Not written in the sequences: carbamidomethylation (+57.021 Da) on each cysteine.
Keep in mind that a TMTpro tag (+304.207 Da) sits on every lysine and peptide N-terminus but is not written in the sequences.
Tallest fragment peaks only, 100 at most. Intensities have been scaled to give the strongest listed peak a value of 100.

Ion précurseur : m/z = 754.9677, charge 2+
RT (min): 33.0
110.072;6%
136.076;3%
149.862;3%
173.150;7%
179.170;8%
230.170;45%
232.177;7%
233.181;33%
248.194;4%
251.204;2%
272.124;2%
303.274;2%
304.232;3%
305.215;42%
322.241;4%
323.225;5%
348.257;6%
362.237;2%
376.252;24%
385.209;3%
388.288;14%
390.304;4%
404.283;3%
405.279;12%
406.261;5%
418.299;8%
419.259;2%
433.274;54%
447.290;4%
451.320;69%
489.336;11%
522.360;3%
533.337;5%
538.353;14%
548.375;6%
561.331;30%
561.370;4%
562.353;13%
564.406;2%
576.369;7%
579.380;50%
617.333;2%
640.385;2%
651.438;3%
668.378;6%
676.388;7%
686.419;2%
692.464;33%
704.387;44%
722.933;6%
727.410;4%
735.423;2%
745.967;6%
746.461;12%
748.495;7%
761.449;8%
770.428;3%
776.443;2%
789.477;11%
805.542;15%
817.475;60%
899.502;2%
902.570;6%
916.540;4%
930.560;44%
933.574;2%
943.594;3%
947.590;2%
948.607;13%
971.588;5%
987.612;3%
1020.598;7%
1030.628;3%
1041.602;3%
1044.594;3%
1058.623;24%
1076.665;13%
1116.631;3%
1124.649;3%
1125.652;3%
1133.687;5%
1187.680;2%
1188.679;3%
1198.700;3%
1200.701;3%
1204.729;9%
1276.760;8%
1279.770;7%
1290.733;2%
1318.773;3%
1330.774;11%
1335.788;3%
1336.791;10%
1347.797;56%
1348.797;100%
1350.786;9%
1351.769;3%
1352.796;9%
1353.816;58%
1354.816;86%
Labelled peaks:
305.22 cleaved tag
385.21 internal QE[Methyl]L
405.28 a1
433.27 b1
451.32 y1
533.34 a2
561.33 b2
561.37 y2-H2O
562.35 y2-NH3
579.38 y2
692.46 y3
704.39 b3
745.97 prec-H2O^2+
746.46 prec-NH3^2+
789.48 a4
805.54 y4
817.48 b4
902.57 a5
930.56 b5
948.61 y5
1030.63 a6
1058.62 b6
1076.67 y6
Candidate: QQE[Methyl]LIQK [90%]
PTMs: methylation on E3
Calculated monoisotopic mass: 1507.9219 Da
Mass error: -0.7 ppm
Intensity explained: 43%
Bonds covered: 6 of 6
Organism: Homo sapiens
Measured neutral mass: 1507.921 Da
Order taken from the database: none

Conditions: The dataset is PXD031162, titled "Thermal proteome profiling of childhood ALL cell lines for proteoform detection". Material from Homo sapiens was analysed. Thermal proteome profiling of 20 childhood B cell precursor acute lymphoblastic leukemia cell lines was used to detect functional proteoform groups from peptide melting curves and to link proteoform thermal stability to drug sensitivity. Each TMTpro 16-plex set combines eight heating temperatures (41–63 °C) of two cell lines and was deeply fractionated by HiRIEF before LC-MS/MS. The protease here was trypsin. Mass spectrometer Q Exactive HF, fragmentation HCD.